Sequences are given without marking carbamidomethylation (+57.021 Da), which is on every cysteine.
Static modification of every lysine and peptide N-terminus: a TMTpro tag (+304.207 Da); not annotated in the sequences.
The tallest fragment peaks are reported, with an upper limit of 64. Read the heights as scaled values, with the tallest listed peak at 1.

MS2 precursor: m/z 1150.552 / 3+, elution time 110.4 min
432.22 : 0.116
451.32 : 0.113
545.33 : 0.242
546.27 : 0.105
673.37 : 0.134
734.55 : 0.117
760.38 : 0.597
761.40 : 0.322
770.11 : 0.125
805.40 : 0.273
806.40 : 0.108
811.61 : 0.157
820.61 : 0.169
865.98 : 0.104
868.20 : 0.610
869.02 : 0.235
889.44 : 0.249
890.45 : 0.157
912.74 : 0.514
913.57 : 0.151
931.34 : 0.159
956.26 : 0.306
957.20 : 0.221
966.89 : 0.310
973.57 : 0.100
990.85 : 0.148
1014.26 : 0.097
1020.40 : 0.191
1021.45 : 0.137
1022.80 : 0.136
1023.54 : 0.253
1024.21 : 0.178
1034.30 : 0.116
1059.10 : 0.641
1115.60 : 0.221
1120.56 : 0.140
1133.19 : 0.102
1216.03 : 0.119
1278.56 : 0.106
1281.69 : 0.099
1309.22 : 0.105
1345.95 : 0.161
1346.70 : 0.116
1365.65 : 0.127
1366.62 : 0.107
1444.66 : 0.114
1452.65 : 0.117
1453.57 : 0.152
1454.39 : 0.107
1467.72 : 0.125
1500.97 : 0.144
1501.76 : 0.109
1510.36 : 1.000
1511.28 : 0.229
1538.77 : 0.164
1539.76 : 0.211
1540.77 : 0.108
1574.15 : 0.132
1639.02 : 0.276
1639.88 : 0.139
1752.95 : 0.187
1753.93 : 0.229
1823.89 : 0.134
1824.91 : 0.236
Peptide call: GEGQEPAFSFLATLASSSSEEMESQLQER
Probability: 0.99
Elemental formula: C140[13C]7H230N36[15N]2O55S; Monoisotopic mass: 3448.6265 Da; Matched intensity: 48%; From protein: E3 ubiquitin-protein ligase BRE1A (RNF20, Q5VTR2); Taxon: Homo sapiens; Measured neutral mass: 3448.634 Da; Order not shown by the fragments: G1-E5, P6-A7, S9-L11, T13-L14, Q27-R29
Identified fragments: 432.22 y3; 545.33 y4; 546.27 y4 13C; 673.37 y5; 734.55 b11^2; 760.38 y6; 761.40 y6 13C; 805.40 b5; 806.40 b5 13C; 868.20 b14-18^2; 889.44 y7; 890.45 y7 13C; 912.74 b15^2; 956.26 b16^2 or y17^2; 973.57 b7; 1020.40 y8; 1021.45 y8 13C; 1120.56 b8; 1278.56 y10; 1345.95 b23^2; 1365.65 y11; 1366.62 y11 13C; 1452.65 y12; 1467.72 b11; 1538.77 b12; 1539.76 y13; 1540.77 y13 13C; 1752.95 b14; 1753.93 b14 13C; 1823.89 b15

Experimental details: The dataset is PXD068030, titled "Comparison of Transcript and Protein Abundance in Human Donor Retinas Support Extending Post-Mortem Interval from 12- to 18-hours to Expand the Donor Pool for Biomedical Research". The sample material stems from Homo sapiens. Sample conditions: material: retina (macular punch inferior to fovea); mixed in multiplex: post-mortem interval 12 h and 18 h, 7 donors; fraction: high pH fraction 26% acetonitrile. The peptides result from digestion with trypsin. Instrument: Orbitrap Eclipse; fragmentation: CID. Low-resolution MS/MS; allow 0.5 m/z on fragment masses.